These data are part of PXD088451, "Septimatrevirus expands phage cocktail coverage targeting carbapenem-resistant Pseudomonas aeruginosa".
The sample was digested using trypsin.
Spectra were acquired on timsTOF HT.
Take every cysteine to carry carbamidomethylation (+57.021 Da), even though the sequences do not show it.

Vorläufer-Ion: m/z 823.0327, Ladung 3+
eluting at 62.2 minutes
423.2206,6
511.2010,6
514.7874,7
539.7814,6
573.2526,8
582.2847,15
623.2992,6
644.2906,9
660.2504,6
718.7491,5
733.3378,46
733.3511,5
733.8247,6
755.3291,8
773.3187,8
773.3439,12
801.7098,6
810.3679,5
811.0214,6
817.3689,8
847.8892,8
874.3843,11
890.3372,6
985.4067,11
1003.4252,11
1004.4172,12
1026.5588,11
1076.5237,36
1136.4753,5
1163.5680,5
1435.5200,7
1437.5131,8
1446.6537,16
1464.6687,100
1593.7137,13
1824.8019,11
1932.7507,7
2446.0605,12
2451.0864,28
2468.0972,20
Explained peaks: y3 at 423.2206, y5 at 623.2992, y9 at 1076.5237, y10 at 1163.5680, y10++ at 582.2847, y13 at 1464.6687, y14 at 1593.7137, y15++ at 847.8892, b5 at 573.2526, b6 at 644.2906, b7 at 773.3187, b8 at 874.3843, b9 at 1003.4252, y13-H2O at 1446.6537, b7-H2O at 755.3291, b9-H2O at 985.4067, parent-NH3+++ at 817.3689
Match: LTDDQAETEPGM(+15.99)SPENLAEFEK, probability 0.90
Chemical formula: C103H159N25O43S
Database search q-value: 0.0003
Protein match: Uncharacterized protein (A0A6M4B9T0)
Neutral mass: 2466.076 Da
Order not fixed by the main ion series: L1-Q5, P10-M12, P14-L17, A18-E19, F20-K22